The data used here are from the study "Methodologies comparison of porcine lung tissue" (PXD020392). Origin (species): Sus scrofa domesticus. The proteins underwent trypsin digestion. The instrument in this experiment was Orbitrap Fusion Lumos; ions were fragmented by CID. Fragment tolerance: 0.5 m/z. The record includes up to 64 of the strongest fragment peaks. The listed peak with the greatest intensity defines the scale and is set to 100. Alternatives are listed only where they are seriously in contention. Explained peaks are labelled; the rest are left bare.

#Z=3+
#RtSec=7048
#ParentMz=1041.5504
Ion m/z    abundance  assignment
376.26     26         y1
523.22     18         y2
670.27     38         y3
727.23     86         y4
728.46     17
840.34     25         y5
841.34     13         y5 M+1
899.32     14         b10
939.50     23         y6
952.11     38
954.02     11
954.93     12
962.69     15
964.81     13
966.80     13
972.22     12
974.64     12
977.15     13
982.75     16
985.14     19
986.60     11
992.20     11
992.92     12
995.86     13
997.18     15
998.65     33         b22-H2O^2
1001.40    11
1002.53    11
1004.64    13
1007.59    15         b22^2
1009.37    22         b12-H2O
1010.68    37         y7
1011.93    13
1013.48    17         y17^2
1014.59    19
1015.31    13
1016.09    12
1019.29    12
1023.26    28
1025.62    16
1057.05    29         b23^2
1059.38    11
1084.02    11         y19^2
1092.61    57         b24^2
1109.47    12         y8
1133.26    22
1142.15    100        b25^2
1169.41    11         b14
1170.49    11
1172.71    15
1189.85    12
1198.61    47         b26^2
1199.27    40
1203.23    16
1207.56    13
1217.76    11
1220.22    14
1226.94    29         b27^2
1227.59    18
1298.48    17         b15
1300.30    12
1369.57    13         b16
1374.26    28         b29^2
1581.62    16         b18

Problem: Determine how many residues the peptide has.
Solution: Its length is 30 residues.

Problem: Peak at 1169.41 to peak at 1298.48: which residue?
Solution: The separation is 129.07, consistent with glutamate (E) at residue mass 129.04.

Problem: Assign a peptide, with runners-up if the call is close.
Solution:
1. TGPAATTLADGAAAEALVESSEVAVIGFFK(tmt) - 0.99

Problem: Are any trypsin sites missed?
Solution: No.

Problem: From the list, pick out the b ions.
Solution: b10, b14, b15, b16, b18, b22, b23, b24, b25, b26, b27 and b29.